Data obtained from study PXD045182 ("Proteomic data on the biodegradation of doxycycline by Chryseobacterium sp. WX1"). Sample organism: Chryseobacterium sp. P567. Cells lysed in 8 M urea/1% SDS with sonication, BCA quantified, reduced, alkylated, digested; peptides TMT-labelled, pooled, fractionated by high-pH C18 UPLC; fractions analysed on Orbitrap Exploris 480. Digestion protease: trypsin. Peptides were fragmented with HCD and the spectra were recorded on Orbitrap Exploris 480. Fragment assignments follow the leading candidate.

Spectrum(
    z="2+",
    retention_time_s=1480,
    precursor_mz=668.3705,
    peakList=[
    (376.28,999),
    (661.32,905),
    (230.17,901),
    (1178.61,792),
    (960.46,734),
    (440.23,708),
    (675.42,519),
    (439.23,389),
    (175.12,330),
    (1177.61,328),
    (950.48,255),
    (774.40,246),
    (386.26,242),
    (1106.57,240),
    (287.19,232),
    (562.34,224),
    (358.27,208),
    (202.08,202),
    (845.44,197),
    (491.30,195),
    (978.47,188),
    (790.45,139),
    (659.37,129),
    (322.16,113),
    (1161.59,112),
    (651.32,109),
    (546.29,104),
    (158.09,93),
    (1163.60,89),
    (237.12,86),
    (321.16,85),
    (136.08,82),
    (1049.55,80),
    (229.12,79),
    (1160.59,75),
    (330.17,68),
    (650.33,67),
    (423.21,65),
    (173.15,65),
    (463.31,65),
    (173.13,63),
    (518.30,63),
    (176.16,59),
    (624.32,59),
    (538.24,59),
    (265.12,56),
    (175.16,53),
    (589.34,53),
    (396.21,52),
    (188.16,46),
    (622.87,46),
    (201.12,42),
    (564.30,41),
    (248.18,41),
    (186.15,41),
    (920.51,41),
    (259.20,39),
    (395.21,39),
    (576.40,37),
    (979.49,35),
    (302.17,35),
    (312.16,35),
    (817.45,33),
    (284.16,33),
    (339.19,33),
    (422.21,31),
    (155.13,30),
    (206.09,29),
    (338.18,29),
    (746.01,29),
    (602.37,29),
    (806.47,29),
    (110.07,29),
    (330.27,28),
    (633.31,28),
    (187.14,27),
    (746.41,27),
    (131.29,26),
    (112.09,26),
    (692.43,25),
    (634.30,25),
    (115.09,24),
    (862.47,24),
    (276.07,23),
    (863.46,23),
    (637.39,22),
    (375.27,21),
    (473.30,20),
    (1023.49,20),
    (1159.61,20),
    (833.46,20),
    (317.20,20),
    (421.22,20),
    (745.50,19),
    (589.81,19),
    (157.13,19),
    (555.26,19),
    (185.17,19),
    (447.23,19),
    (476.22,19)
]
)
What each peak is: 376.28 -> y1; 491.30 -> y2; 562.34 -> y3; 675.42 -> y4; 790.45 -> y5; 950.48 -> y6; 1049.55 -> y7; 287.19 -> b1; 386.26 -> b2; 546.29 -> b3; 661.32 -> b4; 774.40 -> b5; 845.44 -> b6; 960.46 -> b7; 473.30 -> y2-H2O; 259.20 -> a1; 358.27 -> a2; 518.30 -> a3; 659.37 -> prec-H2O++; 201.12 -> internal-DL-CO; 229.12 -> internal-DL; 276.07 -> internal-C[Carbamidomethyl]D; 230.17 -> whole tag
Matches: {"[TMT6plex]-GVC[Carbamidomethyl]DLADK[TMT6plex]": "99%"}
Mods: a TMT 6/10/11-plex tag on the N-terminus, carbamidomethylation on C3 and a TMT 6/10/11-plex tag on K8
Formula: C51[13C]8H100N12[15N]2O18S
Explained intensity: 52%
Bond coverage: 7 of 7
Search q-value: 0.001
Order not shown by the fragments: none